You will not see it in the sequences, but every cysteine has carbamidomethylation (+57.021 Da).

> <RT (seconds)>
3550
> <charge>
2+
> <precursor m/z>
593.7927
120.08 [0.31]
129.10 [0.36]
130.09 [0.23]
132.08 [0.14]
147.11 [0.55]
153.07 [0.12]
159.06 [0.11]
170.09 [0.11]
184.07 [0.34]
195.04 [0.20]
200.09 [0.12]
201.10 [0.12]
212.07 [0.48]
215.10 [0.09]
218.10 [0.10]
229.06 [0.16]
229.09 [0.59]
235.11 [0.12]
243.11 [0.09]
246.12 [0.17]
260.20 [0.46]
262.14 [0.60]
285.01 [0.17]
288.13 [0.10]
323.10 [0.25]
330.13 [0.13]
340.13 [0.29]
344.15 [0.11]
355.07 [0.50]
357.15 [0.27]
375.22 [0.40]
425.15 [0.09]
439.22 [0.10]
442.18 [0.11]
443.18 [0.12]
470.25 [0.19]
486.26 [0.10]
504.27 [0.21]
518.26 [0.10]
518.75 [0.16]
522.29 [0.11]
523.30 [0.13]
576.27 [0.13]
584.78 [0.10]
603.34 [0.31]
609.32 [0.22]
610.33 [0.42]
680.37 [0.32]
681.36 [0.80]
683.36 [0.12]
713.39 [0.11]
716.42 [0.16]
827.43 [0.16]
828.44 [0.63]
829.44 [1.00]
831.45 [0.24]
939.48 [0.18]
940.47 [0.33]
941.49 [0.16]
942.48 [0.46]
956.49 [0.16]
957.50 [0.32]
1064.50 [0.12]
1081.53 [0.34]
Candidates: no confident match
Neutral mass: 1185.571 Da

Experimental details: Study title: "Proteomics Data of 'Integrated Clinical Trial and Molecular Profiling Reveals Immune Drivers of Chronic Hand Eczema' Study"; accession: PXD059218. organism=Homo sapiens. Recorded for this sample: material: skin. The digestion used trypsin. Measured on Orbitrap Exploris 480 (HCD).